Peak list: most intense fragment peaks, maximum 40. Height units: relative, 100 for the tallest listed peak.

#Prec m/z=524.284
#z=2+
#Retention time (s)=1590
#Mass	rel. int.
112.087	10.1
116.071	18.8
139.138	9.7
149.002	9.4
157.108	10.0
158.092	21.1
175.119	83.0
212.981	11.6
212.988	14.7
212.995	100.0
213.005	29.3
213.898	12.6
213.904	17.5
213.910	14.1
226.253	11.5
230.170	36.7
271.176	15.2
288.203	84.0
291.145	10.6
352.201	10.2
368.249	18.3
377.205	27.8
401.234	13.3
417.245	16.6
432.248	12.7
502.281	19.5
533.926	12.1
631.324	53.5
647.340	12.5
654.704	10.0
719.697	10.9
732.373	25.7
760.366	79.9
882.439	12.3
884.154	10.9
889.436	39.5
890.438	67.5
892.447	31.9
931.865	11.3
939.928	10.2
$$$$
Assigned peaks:
  175.119 y1
  288.203 y2
  417.245 y3
  647.340 y5
  401.234 b2
  502.281 b3
  631.324 b4
  760.366 b5
  157.108 y1-H2O
  158.092 y1-NH3
  271.176 y2-NH3
  732.373 a5
  112.087 immonium R-NH3
  230.170 whole tag
Likeliest peptide: [+229.1629]-GNTEELR
Match probability: 99%
Runners-up: nothing close
Chemical formula: C40[13C]4H75N12[15N]O16 | Bonds covered: 5 of 6 | Species: Equus caballus | Precursor neutral mass: 1046.553 Da

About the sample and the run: The sample material stems from Equus caballus. Sample details: strain: Warmblood; material: gluteus medius muscle; mixed groups: myofibrillar myopathy and control horses in one TMT10 set; extract: RIPA buffer protein extract, tryptic peptides. The digestion used trypsin. Instrument: Q Exactive HF.